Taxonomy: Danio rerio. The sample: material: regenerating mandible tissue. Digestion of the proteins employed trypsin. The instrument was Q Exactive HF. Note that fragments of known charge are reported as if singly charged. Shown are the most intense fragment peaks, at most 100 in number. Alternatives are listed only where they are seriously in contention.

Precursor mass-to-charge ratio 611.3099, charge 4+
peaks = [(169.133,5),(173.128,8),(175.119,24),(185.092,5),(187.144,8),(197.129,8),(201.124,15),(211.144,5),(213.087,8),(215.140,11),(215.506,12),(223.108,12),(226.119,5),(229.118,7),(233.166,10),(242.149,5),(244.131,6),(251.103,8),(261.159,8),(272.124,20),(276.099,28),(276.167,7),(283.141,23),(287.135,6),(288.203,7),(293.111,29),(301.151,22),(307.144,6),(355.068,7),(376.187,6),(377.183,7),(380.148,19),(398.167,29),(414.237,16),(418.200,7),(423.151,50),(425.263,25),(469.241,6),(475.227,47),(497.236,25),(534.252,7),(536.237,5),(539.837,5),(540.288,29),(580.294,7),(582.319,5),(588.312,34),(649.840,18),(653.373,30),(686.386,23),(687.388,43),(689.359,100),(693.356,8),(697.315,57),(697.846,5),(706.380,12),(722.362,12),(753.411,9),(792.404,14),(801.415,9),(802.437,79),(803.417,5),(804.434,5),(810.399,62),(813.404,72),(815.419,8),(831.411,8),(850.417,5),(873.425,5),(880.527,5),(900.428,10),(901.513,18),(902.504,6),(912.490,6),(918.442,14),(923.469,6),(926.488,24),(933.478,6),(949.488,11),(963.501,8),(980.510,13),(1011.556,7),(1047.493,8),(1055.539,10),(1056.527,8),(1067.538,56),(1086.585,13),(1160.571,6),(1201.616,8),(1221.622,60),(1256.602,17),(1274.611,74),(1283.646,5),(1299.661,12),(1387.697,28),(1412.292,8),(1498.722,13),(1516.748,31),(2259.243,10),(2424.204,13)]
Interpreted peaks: 175.119 -> y1 +R | 288.203 -> y2 +I | 425.263 -> y3 +H | 540.288 -> y4 +D | 653.373 -> y5 +L | 813.404 -> y6 +C[Carbamidomethyl] | 926.488 -> y7 +I | 1055.539 -> y8 +E | 1283.646 -> y10 +DI | 693.356 -> y17^3 | 831.411 -> b8 | 918.442 -> b9 +S | 580.294 -> b11^2 +LQ | 1274.611 -> b12 +D | 1387.697 -> b13 +I | 1516.748 -> b14 +E | 815.419 -> b15^2 +I | 697.846 -> y11-17^2 | 900.428 -> b9-18 | 1256.602 -> b12-18 | 1498.722 -> b14-18 | 803.417 -> a8 | 1221.622 -> p^2
Proposed peptides:
1) AGVHTLDHSLQDIEIC[Carbamidomethyl]LDHIR, secure, 99%
Modifications: carbamidomethylation on C16 | Elemental formula: C104H168N32O34S | Protein: Tumor necrosis factor receptor type 1-associated DEATH domain protein (tradd, Q9I9N5) | Taxon: Danio rerio | Observed mass: 2441.210 Da | Order not fixed by the main ion series: A1-H4, T5-H8, L10-Q11